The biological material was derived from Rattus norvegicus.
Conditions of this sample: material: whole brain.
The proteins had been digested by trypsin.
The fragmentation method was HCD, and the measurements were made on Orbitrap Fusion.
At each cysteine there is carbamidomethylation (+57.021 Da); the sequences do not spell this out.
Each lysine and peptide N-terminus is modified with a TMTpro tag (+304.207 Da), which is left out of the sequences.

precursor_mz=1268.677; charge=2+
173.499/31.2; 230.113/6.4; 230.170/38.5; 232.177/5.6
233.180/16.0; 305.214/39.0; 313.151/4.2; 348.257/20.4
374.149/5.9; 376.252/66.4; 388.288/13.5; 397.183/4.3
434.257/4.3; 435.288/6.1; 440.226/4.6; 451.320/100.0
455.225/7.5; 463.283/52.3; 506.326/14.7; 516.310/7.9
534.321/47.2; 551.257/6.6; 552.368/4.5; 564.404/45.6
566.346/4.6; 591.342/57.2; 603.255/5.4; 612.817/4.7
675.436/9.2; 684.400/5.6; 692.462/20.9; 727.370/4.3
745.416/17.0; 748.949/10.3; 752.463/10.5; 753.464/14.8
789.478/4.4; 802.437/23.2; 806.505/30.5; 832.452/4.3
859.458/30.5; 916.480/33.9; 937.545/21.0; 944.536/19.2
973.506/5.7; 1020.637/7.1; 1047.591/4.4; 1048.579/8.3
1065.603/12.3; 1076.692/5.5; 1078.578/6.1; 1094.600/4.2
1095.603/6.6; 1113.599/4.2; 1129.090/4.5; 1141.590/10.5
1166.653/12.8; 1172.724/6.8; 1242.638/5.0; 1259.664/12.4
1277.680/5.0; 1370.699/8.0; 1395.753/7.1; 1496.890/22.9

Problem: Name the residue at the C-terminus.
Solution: Lysine, i.e. K.

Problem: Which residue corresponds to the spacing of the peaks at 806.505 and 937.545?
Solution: Observed 131.040, residue mass 131.040, matched to methionine (M).

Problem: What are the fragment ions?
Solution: 451.32: y1, 564.40: y2, 692.46: y3, 806.51: y4, 937.55: y5, 1065.60: y6, 1166.65: y7, 1395.75: y9, 973.51: y16++, 376.25: b1, 463.28: b2, 534.32: b3, 591.34: b4, 745.42: b6, 802.44: b7, 859.46: b8, 916.48: b9, 1141.59: b11, 1242.64: b12, 1370.70: b13, 675.44: y3-NH3, 789.48: y4-NH3, 1048.58: y6-NH3, 1277.68: y8-NH3, 516.31: b3-H2O, 348.26: a1, 435.29: a2, 506.33: a3, 1113.60: a11, 1259.66: prec-H2O++, 230.11: int QT, 313.15: int SAGP, 374.15: int QMN, 455.23: int PQTQ, 305.21: cleaved tag

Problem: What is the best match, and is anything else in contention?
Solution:
1. ASAGPGGGGPQTQTQMNQLK - 99%

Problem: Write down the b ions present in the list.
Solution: b1, b2, b3, b4, b6, b7, b8, b9, b11, b12 and b13.

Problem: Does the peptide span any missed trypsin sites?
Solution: Zero.